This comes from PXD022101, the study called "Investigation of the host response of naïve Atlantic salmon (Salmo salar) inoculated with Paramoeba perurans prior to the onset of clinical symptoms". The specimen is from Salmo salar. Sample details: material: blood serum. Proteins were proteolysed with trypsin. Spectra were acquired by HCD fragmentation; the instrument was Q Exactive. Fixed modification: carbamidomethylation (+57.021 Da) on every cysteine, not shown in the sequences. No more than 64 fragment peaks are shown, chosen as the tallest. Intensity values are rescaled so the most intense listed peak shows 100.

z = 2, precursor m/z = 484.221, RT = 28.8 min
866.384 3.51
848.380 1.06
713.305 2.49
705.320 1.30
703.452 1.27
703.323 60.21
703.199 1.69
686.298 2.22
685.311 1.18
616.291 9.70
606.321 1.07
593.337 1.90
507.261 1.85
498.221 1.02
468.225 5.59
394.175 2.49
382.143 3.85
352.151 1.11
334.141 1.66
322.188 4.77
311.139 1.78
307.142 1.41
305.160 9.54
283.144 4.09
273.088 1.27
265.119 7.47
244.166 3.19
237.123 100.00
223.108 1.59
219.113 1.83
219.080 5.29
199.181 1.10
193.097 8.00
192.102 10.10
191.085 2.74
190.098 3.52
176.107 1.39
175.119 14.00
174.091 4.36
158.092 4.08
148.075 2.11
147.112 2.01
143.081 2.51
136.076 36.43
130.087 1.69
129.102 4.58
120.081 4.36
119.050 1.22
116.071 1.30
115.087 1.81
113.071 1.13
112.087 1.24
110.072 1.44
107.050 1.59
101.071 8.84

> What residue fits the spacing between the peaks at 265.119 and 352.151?
Taking the difference yields 87.032, in agreement with serine (S), residue mass 87.032.

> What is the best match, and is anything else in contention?
1) TYSMYFR [secure, 99%]

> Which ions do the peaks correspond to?
- y(1)+ +R, 175.119
- y(2)+ +F, 322.188
- y(4)+ +MY, 616.291
- y(5)+ +S, 703.323
- y(6)+ +Y, 866.384
- b(2)+ +TY, 265.119
- b(3)+ +S, 352.151
- y(1)-NH3+, 158.092
- y(2)-NH3+, 305.160
- y(3)-NH3+, 468.225
- y(5)-H2O+, 685.311
- y(5)-NH3+, 686.298
- y(6)-H2O+, 848.380
- b(3)-H2O+, 334.141
- a(2)+, 237.123
- SM-CO internal, 191.085
- SM internal, 219.080
- YF-CO internal, 283.144
- YF internal, 311.139
- YSM internal, 382.143
- Imm-R-NH3, 112.087
- Imm-F, 120.081
- Imm-Y, 136.076

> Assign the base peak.
That peak, m/z 237.123, is a(2)+: the first 2 residues (TY), charge 1+, minus CO.

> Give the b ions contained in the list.
b2 and b3.

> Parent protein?
EGF-like domain-containing protein (LOC106606371, A0A1S3S0Q1), residues 221 to 227.